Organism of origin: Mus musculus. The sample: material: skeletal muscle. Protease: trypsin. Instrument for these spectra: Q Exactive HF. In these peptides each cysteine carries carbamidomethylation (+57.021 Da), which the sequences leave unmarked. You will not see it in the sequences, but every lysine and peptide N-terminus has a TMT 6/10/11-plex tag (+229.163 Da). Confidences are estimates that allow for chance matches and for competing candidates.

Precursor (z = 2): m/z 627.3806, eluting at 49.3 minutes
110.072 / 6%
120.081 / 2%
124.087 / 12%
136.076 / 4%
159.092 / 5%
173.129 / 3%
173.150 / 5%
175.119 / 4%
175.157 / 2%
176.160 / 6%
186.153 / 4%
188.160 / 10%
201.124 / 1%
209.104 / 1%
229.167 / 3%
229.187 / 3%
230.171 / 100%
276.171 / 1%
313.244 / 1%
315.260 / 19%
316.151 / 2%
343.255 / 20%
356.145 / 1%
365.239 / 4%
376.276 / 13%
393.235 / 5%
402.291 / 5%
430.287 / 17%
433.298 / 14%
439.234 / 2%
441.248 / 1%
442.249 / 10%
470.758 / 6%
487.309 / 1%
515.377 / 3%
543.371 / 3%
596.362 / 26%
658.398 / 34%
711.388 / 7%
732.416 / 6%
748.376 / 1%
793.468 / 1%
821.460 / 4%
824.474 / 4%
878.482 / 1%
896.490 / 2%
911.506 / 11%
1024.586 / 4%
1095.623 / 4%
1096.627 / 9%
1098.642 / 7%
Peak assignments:
230.171  intact tag
658.398  b4
596.362  y3
343.255  b1
315.260  a1
430.287  b2
433.298  y2
376.276  y1
911.506  y6
711.388  y4
402.291  a2
824.474  y5
821.460  b5
136.076  imm(Y)
515.377  a3
543.371  b3
173.129  SL-CO internal
316.151  SLD internal
878.482  b6
793.468  a5
201.124  SL internal
Best candidate: LSLDYGK
P(correct): 0.99
Close rivals: none
Mods: only the fixed ones
Formula: C52[13C]8H98N10[15N]2O16
Calculated mass: 1252.7433 Da
Mass error: +2.7 ppm
Share of listed intensity explained: 70%
Cleavages seen: 6 of 6
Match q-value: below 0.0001
Protein match: Tubulin alpha-8 chain (Tuba8, Q9JJZ2)
Observed mass: 1252.747 Da
Order not fixed by the main ion series: none